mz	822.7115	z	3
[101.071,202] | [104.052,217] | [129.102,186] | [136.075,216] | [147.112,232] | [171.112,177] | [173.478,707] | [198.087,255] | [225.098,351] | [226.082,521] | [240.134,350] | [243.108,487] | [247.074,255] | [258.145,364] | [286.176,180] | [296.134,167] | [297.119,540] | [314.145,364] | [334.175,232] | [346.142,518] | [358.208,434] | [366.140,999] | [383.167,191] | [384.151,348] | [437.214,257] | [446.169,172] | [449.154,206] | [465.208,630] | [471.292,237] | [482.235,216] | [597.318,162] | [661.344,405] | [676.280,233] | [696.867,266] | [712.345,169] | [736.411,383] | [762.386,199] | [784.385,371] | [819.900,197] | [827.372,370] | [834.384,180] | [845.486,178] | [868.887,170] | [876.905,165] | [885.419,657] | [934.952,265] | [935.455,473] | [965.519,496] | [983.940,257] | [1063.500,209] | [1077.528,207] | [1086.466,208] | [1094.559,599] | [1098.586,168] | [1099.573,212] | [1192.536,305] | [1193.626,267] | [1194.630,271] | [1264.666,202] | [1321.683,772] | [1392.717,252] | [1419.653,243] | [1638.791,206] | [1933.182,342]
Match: QNASVVMDMAGAVETQHQLT[Phospho]QK
Reliability: 0.99
Other contenders: none in contention
Precursor error: +1.9 ppm
Protein's organism: Alicyclobacillus acidoterrestris
Residues the ladder does not order: Q1-N2, S4-V5, V6-M7, D8-A10, G11-V13, T15-Q16, H17-Q21
Peaks accounted for: a1 101.071, immonium M 104.052, y1-H2O 129.102, y1 147.112, internal AV 171.112, b2-H2O 225.098, b2-NH3 226.082, b2 243.108, internal MD 247.074, y2-NH3 258.145, internal SVV 286.176, b3-H2O 296.134, b3-NH3 297.119, b3 314.145, internal VMD 346.142, y3-H3PO4 358.208, b4-H2O 383.167, b4-NH3 384.151, internal MDMA 449.154, y4-H3PO4 471.292, b5-H2O 482.235, y10-H3PO4²⁺ 597.318, y12-H3PO4²⁺ 661.344, y13-H3PO4²⁺ 696.867, b7-H2O 712.345, y6-H3PO4 736.411, y14-H3PO4²⁺ 762.386, y15-H3PO4²⁺ 819.900, b8-H2O 827.372, y6 834.384, y15²⁺ 868.887, y16-H3PO4²⁺ 885.419, y17-H3PO4²⁺ 934.952, y17-H3PO4²⁺+i 935.455, y8-H3PO4 965.519, y17²⁺ 983.940, y8 1063.500, b11-H2O 1086.466, y9-H3PO4 1094.559, y9 1192.536, y10-H3PO4 1193.626, y10-H3PO4+i 1194.630, y11-H3PO4 1264.666, y12-H3PO4 1321.683, y13-H3PO4 1392.717, y12 1419.653, y15-H3PO4 1638.791

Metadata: Sample source (organism): Alicyclobacillus acidoterrestris. Experimental condition: material: cells; medium: AAM medium. Protease: trypsin. MS2 spectra: HCD, acquired on Q Exactive HF.